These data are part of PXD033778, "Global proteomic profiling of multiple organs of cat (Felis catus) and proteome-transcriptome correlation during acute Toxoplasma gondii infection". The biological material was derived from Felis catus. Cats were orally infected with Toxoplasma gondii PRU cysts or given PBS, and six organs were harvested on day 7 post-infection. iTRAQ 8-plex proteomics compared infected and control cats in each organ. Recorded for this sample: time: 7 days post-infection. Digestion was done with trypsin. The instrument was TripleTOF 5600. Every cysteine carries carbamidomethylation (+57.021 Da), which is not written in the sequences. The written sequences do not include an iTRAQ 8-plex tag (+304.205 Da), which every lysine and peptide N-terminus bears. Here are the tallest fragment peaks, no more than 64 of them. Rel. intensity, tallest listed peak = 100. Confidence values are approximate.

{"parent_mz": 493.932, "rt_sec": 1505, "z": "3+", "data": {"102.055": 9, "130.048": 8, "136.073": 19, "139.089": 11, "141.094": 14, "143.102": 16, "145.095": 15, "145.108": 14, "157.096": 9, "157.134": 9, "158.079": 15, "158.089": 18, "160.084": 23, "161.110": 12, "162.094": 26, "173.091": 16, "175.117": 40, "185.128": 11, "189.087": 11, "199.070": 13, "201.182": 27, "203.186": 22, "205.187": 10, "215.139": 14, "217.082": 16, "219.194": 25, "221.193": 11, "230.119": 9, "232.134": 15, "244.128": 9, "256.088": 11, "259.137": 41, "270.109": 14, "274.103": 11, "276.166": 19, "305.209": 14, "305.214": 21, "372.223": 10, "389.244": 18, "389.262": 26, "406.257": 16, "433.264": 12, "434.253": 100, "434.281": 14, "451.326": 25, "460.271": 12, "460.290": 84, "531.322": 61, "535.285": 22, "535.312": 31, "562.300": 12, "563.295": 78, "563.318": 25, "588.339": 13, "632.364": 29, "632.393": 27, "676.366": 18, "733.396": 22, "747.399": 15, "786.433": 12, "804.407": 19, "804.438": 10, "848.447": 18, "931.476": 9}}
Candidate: EELGDTAAITR
Confidence: confident
Modifications: only the fixed ones
Elemental formula: C55[13C]7H106N17[15N]O23
Monoisotopic mass: 1478.7883 Da
Matched intensity: 60%
Bond coverage: 10 of 10
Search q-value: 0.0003
Protein match: HP domain-containing protein (AVIL, A0ABI7X9F4)
Location: 727-737
Neutral mass: 1478.774 Da
Order not fixed by the main ion series: none
What each peak is:
b1: 434.253
y4: 460.290
b2: 563.295
y5: 531.322
y2-NH3: 259.137
y1: 175.117
a2: 535.312
y6: 632.364
b4: 733.396
y2: 276.166
y8: 804.407
y3: 389.244
b3: 676.366
y1-NH3: 158.089
b5: 848.447
internal TA: 173.091
internal DT: 217.082
a1: 406.257
internal TA-CO: 145.095
y7: 747.399
internal IT: 215.139
cleaved tag: 305.209
internal DT-H2O: 199.070
internal GDT: 274.103
internal AI: 185.128
internal DT-CO: 189.087
y3-NH3: 372.223
immonium E: 102.055
internal AI-CO: 157.134
b6-H2O: 931.476
internal TAA: 244.128